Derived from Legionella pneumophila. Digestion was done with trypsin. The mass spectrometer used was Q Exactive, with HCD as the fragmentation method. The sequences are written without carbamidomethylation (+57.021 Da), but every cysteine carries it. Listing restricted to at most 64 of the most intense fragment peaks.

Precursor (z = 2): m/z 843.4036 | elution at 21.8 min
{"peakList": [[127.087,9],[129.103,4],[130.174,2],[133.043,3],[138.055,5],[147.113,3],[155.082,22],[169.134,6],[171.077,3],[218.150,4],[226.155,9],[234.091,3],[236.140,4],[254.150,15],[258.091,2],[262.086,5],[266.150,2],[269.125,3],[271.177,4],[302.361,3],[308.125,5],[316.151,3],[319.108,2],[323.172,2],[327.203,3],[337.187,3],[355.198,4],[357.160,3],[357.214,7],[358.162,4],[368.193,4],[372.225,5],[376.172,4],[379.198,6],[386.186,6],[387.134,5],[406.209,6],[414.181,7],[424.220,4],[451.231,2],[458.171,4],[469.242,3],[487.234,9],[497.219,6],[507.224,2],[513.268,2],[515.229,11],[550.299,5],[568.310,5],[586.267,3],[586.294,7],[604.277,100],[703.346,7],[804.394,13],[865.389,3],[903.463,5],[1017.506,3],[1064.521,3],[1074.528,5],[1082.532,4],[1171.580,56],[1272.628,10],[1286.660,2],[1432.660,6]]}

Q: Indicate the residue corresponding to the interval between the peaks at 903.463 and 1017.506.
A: Gap of 114.043 observed, consistent with residue mass 114.043 for asparagine (N).

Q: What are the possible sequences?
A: GPVCTPGNVTVPCEAK - 99%

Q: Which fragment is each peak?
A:
147.113	y1
218.150	y2
507.224	y4
604.277	y5
703.346	y6
804.394	y7
903.463	y8
1017.506	y9
1074.528	y10
1171.580	y11
586.294	y11++
1272.628	y12
1432.660	y13
155.082	b2
254.150	b3
414.181	b4
515.229	b5
1082.532	b11
129.103	y1-H2O
586.267	y5-H2O
236.140	b3-H2O
497.219	b5-H2O
865.389	b9-NH3
1064.521	b11-H2O
127.087	a2
226.155	a3
386.186	a4
487.234	a5
234.091	internal-CT-CO
258.091	internal-PC
262.086	internal-CT
269.125	internal-PGN
357.160	internal-PVC
368.193	internal-PGNV
387.134	internal-PCE
458.171	internal-PCEA
469.242	internal-PGNVT
568.310	internal-PGNVTV
133.043	imm(C(cam))

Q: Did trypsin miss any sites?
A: Missed cleavages: none.